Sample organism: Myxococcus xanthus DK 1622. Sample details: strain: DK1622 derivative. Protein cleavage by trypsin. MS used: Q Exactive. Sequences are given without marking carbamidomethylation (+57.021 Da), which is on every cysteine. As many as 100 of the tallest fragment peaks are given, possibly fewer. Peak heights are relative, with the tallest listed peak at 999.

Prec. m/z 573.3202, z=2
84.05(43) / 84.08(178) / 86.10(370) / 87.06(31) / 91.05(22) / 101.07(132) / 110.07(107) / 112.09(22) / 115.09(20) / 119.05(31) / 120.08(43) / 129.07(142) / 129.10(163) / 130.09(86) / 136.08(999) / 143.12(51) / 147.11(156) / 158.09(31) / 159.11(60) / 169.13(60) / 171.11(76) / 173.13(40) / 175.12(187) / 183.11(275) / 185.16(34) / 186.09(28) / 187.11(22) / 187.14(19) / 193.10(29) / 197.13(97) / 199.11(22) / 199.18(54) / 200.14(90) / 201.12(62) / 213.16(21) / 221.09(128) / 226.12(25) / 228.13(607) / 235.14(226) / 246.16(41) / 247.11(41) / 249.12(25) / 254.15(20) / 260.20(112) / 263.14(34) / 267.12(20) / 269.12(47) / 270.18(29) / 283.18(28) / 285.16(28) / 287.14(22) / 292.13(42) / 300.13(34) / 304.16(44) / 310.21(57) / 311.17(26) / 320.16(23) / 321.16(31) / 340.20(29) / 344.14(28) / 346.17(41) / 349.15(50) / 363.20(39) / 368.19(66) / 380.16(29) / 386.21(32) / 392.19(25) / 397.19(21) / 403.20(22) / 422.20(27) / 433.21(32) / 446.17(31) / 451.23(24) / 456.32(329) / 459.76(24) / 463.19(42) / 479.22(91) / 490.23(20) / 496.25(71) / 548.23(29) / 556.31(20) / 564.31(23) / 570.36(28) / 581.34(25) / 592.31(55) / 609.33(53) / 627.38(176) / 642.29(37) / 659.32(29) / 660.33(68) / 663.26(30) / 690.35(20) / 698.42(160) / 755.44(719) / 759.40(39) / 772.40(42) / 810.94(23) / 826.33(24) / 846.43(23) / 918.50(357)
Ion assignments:
  147.11 y1 +K
  260.20 y2 +I
  456.32 y4 +PV
  570.36 y5 +N
  627.38 y6 +G
  698.42 y7 +A
  755.44 y8 +G
  918.50 y9 +Y
  459.76 y9++
  129.07 b2 +GA
  228.13 b3 +V
  129.10 y1-H2O
  130.09 y1-NH3
  101.07 a2
  200.14 a3
  564.31 precursor-H2O++
  143.12 internal AV-CO
  169.13 internal PV-CO
  171.11 internal AV
  185.16 internal VI-CO
  186.09 internal GAG
  193.10 internal YG-CO
  197.13 internal PV
  213.16 internal VI
  221.09 internal YG
  235.14 internal VY-CO
  263.14 internal VY
  269.12 internal GNP
  292.13 internal YGA
  300.13 internal GAGN
  310.21 internal PVI
  311.17 internal NPV
  320.16 internal VYG
  349.15 internal YGAG
  368.19 internal GNPV
  84.08 K-NH3 immonium
  86.10 L/I immonium
  87.06 N immonium
  136.08 Y immonium
Putative IDs:
1. GAVYGAGNPVIK | 0.99
Chemical formula: C52H84N14O15; Calculated monoisotopic mass: 1144.6241 Da; Precursor mass error: +1.6 ppm; Intensity explained: 70%; Protein match: HPr kinase/phosphorylase (hprK, Q1CY36); Position in protein: 191-202; Taxon: Myxococcus xanthus; Observed mass: 1144.626 Da